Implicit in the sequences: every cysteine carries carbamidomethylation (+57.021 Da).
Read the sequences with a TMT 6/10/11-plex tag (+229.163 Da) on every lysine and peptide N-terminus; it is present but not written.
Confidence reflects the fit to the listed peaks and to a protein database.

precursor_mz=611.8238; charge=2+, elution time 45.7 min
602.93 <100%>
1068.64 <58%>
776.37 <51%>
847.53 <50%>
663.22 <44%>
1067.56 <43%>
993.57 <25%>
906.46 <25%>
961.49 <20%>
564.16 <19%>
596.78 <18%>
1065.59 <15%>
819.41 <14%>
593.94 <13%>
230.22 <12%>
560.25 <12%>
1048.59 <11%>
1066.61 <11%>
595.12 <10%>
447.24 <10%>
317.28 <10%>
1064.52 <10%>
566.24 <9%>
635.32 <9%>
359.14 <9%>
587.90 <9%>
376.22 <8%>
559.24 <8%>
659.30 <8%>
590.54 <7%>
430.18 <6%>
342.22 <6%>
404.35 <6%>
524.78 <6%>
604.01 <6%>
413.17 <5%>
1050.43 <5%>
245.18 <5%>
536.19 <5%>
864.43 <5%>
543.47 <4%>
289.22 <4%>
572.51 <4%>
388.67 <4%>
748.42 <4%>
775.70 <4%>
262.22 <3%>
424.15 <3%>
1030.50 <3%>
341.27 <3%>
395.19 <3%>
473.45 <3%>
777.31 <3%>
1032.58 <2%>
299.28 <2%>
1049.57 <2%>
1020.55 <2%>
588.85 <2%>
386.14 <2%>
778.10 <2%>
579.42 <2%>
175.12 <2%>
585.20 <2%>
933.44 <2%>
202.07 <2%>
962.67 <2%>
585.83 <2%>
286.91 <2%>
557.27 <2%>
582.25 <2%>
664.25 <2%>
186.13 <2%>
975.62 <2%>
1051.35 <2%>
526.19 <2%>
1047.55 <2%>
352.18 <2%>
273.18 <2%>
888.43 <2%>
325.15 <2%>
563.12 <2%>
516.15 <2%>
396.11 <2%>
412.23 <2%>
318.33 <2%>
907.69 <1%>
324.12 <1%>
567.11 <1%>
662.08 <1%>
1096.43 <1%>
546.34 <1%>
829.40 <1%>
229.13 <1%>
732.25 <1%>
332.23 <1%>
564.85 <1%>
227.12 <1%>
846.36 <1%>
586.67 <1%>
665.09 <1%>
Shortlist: {"SSCVLANSR": 0.99}
Formula: C46[13C]4H88N15[15N]O17S | Calculated mass: 1221.6339 Da | Share of listed intensity explained: 54% | Bond coverage: 8 of 8 | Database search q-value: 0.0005 | Organism: Paratrimastix pyriformis
Peak labels: 602.93 (precursor-H2O++); 776.37 (b5); 847.53 (b6); 663.22 (b4); 906.46 (y8); 961.49 (b7); 564.16 (b3); 819.41 (y7); 560.25 (y5); 1048.59 (b8); 447.24 (y4); 317.28 (b1); 635.32 (a4); 359.14 (y3-NH3); 659.30 (y6); 430.18 (y4-NH3); 404.35 (b2); 245.18 (y2-NH3); 536.19 (a3); 289.22 (a1); 748.42 (a5); 262.22 (y2); 1030.50 (b8-H2O); 777.31 (b5 isotope); 1049.57 (b8 isotope); 1020.55 (a8); 386.14 (b2-H2O); 175.12 (y1); 962.67 (b7 isotope); 664.25 (b4 isotope)

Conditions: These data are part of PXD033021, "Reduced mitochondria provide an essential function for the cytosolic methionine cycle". In terms of species, the sample is from Paratrimastix pyriformis. Sample conditions: material: cells; tmt channels: differential centrifugation subcellular fractions (LOPIT). The protease used was trypsin. Acquisition: CID on Orbitrap Fusion. Fragment m/z values are accurate only to about 0.5.